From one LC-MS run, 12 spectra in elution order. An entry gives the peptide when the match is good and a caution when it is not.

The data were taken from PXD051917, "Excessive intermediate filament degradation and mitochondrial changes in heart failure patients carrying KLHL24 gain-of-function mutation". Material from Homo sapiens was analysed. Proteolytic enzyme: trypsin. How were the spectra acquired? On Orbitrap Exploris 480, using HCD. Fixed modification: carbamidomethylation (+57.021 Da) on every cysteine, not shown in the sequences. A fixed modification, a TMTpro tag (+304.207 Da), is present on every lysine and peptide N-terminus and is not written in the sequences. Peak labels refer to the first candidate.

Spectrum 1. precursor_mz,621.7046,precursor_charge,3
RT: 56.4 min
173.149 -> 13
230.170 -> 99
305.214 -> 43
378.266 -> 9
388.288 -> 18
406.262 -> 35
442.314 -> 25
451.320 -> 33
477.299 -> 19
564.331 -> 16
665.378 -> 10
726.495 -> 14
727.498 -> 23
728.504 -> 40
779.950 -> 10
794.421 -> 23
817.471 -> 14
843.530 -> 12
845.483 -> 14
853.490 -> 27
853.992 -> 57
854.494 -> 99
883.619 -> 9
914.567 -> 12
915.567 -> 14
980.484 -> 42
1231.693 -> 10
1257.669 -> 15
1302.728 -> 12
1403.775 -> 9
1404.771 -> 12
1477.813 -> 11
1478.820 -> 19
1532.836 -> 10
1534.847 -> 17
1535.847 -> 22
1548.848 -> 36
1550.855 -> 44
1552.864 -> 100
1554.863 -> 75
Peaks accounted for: [(451.320, "y1 +K"), (883.619, "y2 +K"), (442.314, "y2++"), (406.262, "b1 +T"), (477.299, "b2 +A"), (564.331, "b3 +S"), (665.378, "b4 +T"), (794.421, "b5 +E"), (980.484, "b7 +AD"), (378.266, "a1"), (305.214, "intact tag")]
Shortlist:
1. TASTEADKK (confident, 99%)
Theoretical neutral mass: 1862.0931 Da | Share of listed intensity explained: 24% | Backbone bonds with an ion: 7 of 8 | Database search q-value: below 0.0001 | Residues whose order the peaks leave open: A6-D7

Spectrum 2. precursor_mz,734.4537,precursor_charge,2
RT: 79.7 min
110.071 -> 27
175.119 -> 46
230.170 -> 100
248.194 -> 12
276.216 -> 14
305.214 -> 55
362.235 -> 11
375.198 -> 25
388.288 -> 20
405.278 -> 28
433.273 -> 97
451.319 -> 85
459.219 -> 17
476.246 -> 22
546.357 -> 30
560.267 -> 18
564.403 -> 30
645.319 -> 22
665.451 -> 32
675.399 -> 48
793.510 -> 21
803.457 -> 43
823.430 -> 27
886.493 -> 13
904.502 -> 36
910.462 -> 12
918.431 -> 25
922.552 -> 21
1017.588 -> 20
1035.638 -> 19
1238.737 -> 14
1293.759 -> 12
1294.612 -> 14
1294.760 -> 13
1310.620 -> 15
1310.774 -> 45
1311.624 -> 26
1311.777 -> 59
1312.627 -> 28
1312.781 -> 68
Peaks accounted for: [(451.319, "y1 +K"), (564.403, "y2 +L"), (665.451, "y3 +T"), (793.510, "y4 +Q"), (922.552, "y5 +E"), (1035.638, "y6 +L"), (433.273, "b1 +Q"), (546.357, "b2 +L"), (675.399, "b3 +E"), (803.457, "b4 +Q"), (904.502, "b5 +T"), (1017.588, "b6 +L"), (886.493, "b5-H2O"), (405.278, "a1"), (305.214, "intact tag")]
Shortlist:
1. QLEQTLK (confident, 99%)
Theoretical neutral mass: 1466.8954 Da | Share of listed intensity explained: 45% | Backbone bonds with an ion: 6 of 6 | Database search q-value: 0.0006 | Residues whose order the peaks leave open: none

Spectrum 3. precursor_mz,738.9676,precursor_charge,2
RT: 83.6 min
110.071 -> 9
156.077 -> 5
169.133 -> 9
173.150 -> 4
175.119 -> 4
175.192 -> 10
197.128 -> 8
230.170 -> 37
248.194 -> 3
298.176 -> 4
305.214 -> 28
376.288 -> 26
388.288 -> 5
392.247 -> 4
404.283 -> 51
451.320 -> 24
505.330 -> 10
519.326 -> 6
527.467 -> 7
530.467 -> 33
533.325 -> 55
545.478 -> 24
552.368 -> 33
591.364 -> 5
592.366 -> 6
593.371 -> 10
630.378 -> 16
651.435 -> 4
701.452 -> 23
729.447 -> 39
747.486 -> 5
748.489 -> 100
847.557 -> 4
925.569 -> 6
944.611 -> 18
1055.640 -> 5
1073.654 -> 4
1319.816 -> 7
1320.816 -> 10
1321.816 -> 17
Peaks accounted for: [(451.320, "y1 +K"), (552.368, "y2 +T"), (651.435, "y3 +V"), (748.489, "y4 +P"), (847.557, "y5 +V"), (944.611, "y6 +P"), (1073.654, "y7 +E"), (404.283, "b1 +V"), (533.325, "b2 +E"), (630.378, "b3 +P"), (729.447, "b4 +V"), (925.569, "b6 +PV"), (1055.640, "y7-H2O"), (376.288, "a1"), (505.330, "a2"), (701.452, "a4"), (169.133, "int. PV-CO"), (197.128, "int. PV"), (298.176, "int. PVT"), (305.214, "intact tag")]
Shortlist:
1. VEPVPVTK (confident, 99%)
Theoretical neutral mass: 1475.9209 Da | Share of listed intensity explained: 69% | Backbone bonds with an ion: 7 of 7 | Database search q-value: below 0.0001 | Residues whose order the peaks leave open: none

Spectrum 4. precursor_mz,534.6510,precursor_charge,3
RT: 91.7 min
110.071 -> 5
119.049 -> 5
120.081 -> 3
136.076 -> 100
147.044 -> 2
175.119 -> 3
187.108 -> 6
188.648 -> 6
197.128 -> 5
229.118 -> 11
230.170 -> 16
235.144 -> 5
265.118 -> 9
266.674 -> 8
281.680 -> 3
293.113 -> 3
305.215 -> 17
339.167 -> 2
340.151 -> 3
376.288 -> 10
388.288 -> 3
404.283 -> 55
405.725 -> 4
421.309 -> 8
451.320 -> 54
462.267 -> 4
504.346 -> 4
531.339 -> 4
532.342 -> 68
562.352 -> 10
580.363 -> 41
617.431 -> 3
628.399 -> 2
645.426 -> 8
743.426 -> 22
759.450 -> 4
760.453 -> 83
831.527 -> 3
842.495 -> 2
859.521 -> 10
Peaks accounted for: [(451.320, "y1 +K"), (580.363, "y2 +E"), (743.426, "y3 +Y"), (842.495, "y4 +V"), (404.283, "b1 +V"), (532.342, "b2 +Q"), (645.426, "b3 +I"), (760.453, "b4 +D"), (859.521, "b5 +V"), (562.352, "y2-H2O"), (281.680, "y2-H2O++"), (628.399, "b3-NH3"), (376.288, "a1"), (504.346, "a2"), (617.431, "a3"), (831.527, "a5"), (229.118, "int. ID"), (265.118, "int. YE-CO"), (293.113, "int. YE"), (136.076, "immonium Y"), (305.215, "intact tag")]
Shortlist:
1. VQIDVYEK (confident, 99%)
Theoretical neutral mass: 1600.9322 Da | Share of listed intensity explained: 84% | Backbone bonds with an ion: 7 of 7 | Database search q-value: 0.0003 | Residues whose order the peaks leave open: none

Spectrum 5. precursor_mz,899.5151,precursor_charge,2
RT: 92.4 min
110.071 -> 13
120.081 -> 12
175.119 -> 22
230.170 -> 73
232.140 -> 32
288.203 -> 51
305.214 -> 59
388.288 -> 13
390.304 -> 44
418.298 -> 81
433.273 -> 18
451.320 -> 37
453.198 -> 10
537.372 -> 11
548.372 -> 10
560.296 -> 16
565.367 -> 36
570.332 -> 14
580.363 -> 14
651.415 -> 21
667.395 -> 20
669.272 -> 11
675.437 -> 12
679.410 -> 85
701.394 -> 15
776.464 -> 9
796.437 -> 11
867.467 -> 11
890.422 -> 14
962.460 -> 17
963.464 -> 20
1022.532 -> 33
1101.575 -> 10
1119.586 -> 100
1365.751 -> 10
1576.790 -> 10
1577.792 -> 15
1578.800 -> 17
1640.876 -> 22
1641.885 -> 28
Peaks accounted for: [(175.119, "y1 +R"), (232.140, "y2 +G"), (1365.751, "y12"), (433.273, "b1 +Q"), (570.332, "b2 +H"), (110.071, "immonium H"), (305.214, "intact tag")]
Shortlist:
1. QHLLTNLVEVDGR (fairly confident, 90%)
Theoretical neutral mass: 1797.0069 Da | Share of listed intensity explained: 16% | Backbone bonds with an ion: 4 of 12 | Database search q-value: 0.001 | Residues whose order the peaks leave open: L3-D11
Looks chimeric with: LFNPPEESEK [z=2] - y1 451.320, b2 565.367, y2 580.363, y3 667.395, b3 679.410, b4 776.464, y4 796.437, y6 1022.532, y7 1119.586

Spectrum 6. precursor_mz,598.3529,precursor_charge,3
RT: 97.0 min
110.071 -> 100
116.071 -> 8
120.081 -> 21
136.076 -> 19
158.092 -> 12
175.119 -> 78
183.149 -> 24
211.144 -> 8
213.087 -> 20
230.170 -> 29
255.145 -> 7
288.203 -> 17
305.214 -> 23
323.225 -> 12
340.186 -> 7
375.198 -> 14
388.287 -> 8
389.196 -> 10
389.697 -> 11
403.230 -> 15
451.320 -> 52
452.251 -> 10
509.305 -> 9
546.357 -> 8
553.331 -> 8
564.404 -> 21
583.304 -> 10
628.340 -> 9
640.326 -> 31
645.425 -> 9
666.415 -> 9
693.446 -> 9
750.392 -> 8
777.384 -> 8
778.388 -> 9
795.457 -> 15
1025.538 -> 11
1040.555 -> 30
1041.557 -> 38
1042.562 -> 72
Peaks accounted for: [(451.320, "y1 +K"), (564.404, "y2 +I"), (693.446, "y3 +E"), (583.304, "b2 +YD"), (640.326, "b3 +G"), (777.384, "b4 +H"), (389.196, "b4++"), (340.186, "int. PIE"), (110.071, "immonium H"), (136.076, "immonium Y"), (305.214, "intact tag")]
Shortlist:
1. YDGHLPIEIK (confident, 99%)
Theoretical neutral mass: 1792.0380 Da | Share of listed intensity explained: 36% | Backbone bonds with an ion: 6 of 9 | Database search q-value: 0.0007 | Residues whose order the peaks leave open: Y1-D2, L5-I7

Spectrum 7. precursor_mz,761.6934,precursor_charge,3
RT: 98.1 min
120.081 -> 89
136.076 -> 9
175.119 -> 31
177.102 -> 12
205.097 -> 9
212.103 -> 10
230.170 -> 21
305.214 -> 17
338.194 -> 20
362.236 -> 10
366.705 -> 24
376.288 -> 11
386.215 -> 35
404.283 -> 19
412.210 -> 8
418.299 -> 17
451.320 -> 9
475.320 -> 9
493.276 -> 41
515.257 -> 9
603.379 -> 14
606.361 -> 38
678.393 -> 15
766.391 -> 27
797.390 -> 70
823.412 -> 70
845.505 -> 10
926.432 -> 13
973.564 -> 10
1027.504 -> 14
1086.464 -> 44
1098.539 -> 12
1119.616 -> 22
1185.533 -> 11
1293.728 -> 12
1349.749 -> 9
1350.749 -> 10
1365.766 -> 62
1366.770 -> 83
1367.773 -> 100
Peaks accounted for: [(175.119, "y1 +R"), (386.215, "y4 +GPG"), (515.257, "y5 +E"), (797.390, "y8 +PNA"), (926.432, "y9 +E"), (1086.464, "y10 +C"), (1185.533, "y11 +V"), (362.236, "b1 +G"), (493.276, "b2 +M"), (606.361, "b3 +L"), (766.391, "b4 +C"), (823.412, "b5 +G"), (1027.504, "b7 +FG"), (1098.539, "b8 +A"), (177.102, "int. GF-CO"), (205.097, "int. GF"), (212.103, "int. PN"), (120.081, "immonium F"), (305.214, "intact tag")]
Shortlist:
1. GMLCGFGAVCEPNAEGPGR (confident, 99%)
Theoretical neutral mass: 2282.0567 Da | Share of listed intensity explained: 53% | Backbone bonds with an ion: 13 of 18 | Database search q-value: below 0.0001 | Residues whose order the peaks leave open: F6-G7, P12-A14, G16-G18
Looks chimeric with: VAQLEQVYIR [z=2] - b2 475.320, b3 603.379, y5 678.393, b5 845.505, b6 973.564, y9 1119.616

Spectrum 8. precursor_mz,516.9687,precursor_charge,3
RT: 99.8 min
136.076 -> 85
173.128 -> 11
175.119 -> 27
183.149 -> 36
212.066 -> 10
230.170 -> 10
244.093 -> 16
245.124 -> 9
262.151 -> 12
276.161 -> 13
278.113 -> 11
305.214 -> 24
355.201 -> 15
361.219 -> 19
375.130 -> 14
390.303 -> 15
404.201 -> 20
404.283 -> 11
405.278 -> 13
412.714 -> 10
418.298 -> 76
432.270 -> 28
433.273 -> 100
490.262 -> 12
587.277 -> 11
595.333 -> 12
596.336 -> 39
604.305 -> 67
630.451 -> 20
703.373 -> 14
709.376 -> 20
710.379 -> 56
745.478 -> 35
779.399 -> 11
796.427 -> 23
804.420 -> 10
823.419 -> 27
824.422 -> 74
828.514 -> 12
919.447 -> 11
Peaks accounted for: [(175.119, "y1 +R"), (262.151, "y2 +S"), (361.219, "y3 +V"), (490.262, "y4 +E"), (604.305, "y5 +N"), (703.373, "y6 +V"), (804.420, "y7 +T"), (919.447, "y8 +D"), (418.298, "b1 +L"), (630.451, "b3 +VL"), (745.478, "b4 +D"), (245.124, "y2-NH3"), (587.277, "y5-NH3"), (828.514, "b5-H2O"), (390.303, "a1"), (305.214, "intact tag")]
Shortlist:
1. LVLDTVNEVSR (confident, 99%)
Theoretical neutral mass: 1547.8844 Da | Share of listed intensity explained: 36% | Backbone bonds with an ion: 9 of 10 | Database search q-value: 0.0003 | Residues whose order the peaks leave open: V2-L3

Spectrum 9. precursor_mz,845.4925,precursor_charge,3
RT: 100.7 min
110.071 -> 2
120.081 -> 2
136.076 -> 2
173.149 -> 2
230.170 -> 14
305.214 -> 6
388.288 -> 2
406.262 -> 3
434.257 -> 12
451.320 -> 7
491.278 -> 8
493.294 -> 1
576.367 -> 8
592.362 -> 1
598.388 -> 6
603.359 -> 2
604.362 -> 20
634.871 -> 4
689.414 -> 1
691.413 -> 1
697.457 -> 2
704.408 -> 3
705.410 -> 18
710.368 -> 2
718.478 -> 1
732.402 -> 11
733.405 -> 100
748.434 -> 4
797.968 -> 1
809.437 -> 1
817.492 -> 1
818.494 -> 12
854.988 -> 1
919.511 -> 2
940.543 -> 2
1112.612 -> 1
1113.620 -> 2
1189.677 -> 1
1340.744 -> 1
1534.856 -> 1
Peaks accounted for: [(451.320, "y1 +K"), (598.388, "y2 +F"), (697.457, "y3 +V"), (940.543, "y5 +NE"), (406.262, "b1 +T"), (493.294, "b2 +S"), (592.362, "b3 +V"), (634.871, "b6++ +KED"), (691.413, "b7++ +L"), (748.434, "b8++ +N"), (797.968, "b9++ +V"), (854.988, "b10++ +N"), (919.511, "b11++ +E"), (120.081, "immonium F"), (305.214, "intact tag")]
Shortlist:
1. TSVKEDLNVNEVFK (fairly confident, 90%)
Theoretical neutral mass: 2533.4573 Da | Share of listed intensity explained: 16% | Backbone bonds with an ion: 11 of 13 | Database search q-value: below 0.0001 | Residues whose order the peaks leave open: K4-D6

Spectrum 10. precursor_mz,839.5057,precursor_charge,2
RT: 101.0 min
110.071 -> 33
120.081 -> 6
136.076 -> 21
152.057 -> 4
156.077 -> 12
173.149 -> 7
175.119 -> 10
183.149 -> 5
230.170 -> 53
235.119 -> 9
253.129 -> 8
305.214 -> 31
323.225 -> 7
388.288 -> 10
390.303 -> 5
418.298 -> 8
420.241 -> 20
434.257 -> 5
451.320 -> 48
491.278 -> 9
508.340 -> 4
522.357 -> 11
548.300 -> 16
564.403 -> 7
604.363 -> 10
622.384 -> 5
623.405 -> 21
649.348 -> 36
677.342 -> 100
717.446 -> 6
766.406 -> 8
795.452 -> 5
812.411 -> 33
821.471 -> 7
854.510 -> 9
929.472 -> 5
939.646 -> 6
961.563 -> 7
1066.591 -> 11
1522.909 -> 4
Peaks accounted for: [(451.320, "y1 +K"), (508.340, "y2 +G"), (622.384, "y3 +N"), (961.563, "y6 +PEI"), (418.298, "b1 +L"), (604.363, "b3 +GE"), (717.446, "b4 +L"), (390.303, "a1"), (305.214, "intact tag")]
Shortlist:
1. LGELPEINGK (fairly confident, 90%)
Theoretical neutral mass: 1676.9958 Da | Share of listed intensity explained: 20% | Backbone bonds with an ion: 6 of 9 | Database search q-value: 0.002 | Residues whose order the peaks leave open: G2-E3, P5-I7

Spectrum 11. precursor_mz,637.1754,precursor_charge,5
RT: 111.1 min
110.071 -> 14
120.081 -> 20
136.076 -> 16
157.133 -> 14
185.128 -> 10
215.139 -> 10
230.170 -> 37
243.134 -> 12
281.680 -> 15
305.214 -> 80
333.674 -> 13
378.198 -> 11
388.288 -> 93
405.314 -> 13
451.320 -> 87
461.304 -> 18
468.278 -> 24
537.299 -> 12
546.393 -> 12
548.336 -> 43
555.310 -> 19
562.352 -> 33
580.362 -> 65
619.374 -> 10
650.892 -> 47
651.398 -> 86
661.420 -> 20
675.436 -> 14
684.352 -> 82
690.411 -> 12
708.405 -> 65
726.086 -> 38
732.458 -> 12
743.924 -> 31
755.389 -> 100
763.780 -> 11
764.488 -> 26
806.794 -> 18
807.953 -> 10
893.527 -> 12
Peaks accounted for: [(451.320, "y1 +K"), (580.362, "y2 +E"), (651.398, "y3 +A"), (764.488, "y4 +L"), (893.527, "y5 +E"), (468.278, "b1 +Y"), (555.310, "b2 +S"), (684.352, "b3 +E"), (755.389, "b4 +A"), (650.892, "b6++ +LK"), (708.405, "b7++ +D"), (743.924, "b8++ +A"), (807.953, "b9++ +Q"), (726.086, "b11+++ +EK"), (763.780, "b12+++ +L"), (806.794, "b13+++ +E"), (562.352, "y2-H2O"), (281.680, "y2-H2O++"), (537.299, "b2-H2O"), (157.133, "int. AL-CO"), (185.128, "int. AL"), (215.139, "int. LE-CO"), (243.134, "int. LE"), (546.393, "int. LK"), (548.336, "int. KD"), (619.374, "int. KDA"), (661.420, "int. LKD"), (675.436, "int. EKL"), (690.411, "int. QEK"), (732.458, "int. ALKD"), (136.076, "immonium Y"), (305.214, "intact tag")]
Shortlist:
1. YSEALKDAQEKLELAEK (confident, 99%)
Theoretical neutral mass: 3180.8388 Da | Share of listed intensity explained: 83% | Backbone bonds with an ion: 14 of 16 | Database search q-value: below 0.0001 | Residues whose order the peaks leave open: L5-K6, E10-K11

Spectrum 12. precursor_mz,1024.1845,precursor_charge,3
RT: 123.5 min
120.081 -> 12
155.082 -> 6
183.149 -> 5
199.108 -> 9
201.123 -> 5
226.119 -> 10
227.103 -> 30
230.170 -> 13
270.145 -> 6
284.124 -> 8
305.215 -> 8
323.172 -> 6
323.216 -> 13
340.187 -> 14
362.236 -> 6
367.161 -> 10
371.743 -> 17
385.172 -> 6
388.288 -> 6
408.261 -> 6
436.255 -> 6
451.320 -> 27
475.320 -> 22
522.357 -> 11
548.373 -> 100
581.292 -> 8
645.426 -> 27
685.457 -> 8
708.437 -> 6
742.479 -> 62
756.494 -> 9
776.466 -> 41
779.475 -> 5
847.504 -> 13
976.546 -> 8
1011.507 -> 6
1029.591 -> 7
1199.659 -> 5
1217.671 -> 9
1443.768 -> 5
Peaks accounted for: [(451.320, "y1 +K"), (522.357, "y2 +A"), (708.437, "y3 +W"), (779.475, "y4 +A"), (1011.507, "b8"), (120.081, "immonium F"), (305.215, "intact tag")]
Shortlist:
1. ASASGFADFTSFGNEEQQLAWAK (tentative, 60%)